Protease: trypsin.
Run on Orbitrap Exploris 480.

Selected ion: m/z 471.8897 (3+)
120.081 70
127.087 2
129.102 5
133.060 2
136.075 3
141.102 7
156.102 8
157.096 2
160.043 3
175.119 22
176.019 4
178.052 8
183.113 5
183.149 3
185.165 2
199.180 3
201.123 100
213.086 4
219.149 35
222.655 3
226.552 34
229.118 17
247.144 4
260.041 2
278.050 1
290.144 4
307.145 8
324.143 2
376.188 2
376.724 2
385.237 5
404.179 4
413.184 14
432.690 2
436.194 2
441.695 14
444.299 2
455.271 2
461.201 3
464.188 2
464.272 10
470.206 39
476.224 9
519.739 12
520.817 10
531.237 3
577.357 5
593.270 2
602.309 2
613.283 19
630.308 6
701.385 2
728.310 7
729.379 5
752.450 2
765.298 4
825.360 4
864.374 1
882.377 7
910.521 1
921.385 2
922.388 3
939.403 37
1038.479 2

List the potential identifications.
DIFVGGPDHWDR (0.99)

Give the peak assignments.
175.119: y1 +R; 290.144: y2 +D; 476.224: y3 +W; 613.283: y4 +H; 307.145: y4^2+; 728.310: y5 +D; 825.360: y6 +P; 413.184: y6^2+; 882.377: y7 +G; 441.695: y7^2+; 939.403: y8 +G; 470.206: y8^2+; 1038.479: y9 +V; 519.739: y9^2+; 593.270: y10^2+ +F; 229.118: b2 +DI; 376.188: b3 +F; 404.179: y6-H2O^2+; 864.374: y7-H2O; 432.690: y7-H2O^2+; 461.201: y8-H2O^2+; 201.123: a2; 129.102: int VG-CO; 157.096: int VG; 213.086: int PD; 219.149: int FV-CO; 247.144: int FV; 324.143: int HW; 120.081: Imm-F